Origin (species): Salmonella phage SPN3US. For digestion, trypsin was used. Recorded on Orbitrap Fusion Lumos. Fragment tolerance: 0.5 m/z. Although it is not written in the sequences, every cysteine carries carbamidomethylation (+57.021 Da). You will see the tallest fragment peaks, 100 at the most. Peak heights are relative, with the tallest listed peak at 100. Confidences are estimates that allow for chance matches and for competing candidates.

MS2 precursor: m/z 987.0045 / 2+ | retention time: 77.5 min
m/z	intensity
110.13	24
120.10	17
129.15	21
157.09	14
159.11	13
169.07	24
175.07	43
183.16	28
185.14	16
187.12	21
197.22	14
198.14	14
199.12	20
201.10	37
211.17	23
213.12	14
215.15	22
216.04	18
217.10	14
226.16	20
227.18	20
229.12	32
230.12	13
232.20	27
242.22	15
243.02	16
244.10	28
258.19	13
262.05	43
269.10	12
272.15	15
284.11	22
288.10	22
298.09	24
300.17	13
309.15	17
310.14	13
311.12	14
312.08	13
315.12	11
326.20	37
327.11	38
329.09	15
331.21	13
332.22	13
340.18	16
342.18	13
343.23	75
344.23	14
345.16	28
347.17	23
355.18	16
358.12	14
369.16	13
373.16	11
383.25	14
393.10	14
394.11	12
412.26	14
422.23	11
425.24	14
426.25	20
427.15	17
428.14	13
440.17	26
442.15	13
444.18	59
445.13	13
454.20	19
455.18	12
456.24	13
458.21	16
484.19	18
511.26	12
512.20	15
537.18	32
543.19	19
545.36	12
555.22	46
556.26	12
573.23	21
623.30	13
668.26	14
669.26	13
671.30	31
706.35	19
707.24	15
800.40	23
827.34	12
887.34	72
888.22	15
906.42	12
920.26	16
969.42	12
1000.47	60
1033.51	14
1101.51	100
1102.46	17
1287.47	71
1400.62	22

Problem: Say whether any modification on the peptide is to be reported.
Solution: None to report.

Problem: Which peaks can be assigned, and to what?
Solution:
| m/z | ion |
|---|---|
| 1101.51 | y10 |
| 343.23 | y3 |
| 887.34 | y8 |
| 1287.47 | y11 |
| 1000.47 | y9 |
| 444.18 | y4 |
| 555.22 | b5-H2O |
| 175.07 | y1 |
| 201.10 | a2 |
| 229.12 | b2 |
| 671.30 | y6 |
| 800.40 | y7 |
| 1400.62 | y12 |
| 573.23 | b5 |
| 543.19 | y5 |
| 454.20 | b4-H2O |
| 1102.46 | y10 isotope |
| 888.22 | y8 isotope |
| 157.09 | y1-H2O |
| 668.26 | b6-H2O |
| 358.12 | b3 |
| 445.13 | y4 isotope |
| 159.11 | immonium W |
| 556.26 | b5-H2O isotope |

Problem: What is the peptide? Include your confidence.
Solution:
  EVENTLWTLSEQVTPAR	0.99

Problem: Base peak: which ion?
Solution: The peak at m/z 1101.51 belongs to y10, i.e. the last 10 residues (TLSEQVTPAR), charge 1+.